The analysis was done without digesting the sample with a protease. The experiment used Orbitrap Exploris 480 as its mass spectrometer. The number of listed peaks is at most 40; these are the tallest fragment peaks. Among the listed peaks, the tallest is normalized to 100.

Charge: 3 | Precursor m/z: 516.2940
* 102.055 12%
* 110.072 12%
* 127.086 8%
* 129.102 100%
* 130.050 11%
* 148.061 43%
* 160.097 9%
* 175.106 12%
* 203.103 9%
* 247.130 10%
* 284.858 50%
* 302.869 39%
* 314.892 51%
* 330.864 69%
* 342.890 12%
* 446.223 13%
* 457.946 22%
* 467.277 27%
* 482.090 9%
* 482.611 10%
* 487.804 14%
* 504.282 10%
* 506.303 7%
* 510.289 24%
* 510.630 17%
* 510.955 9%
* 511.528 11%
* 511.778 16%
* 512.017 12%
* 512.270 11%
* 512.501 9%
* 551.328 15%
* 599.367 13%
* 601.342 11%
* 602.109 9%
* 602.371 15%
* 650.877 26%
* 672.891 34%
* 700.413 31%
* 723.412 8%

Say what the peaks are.
Imm-E	102.055
y1-18	130.050
y1	148.061
a2	175.106
b2	203.103
y2	247.130
b4	446.223
y12^3	482.611
precursor-18^3	510.289
y9^2	551.328
b10^2	601.342
b11^2	650.877
y11^2	672.891
b12^2	700.413
y12^2	723.412

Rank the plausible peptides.
TTKDLKEKKEVVE
Estimated confidence: secure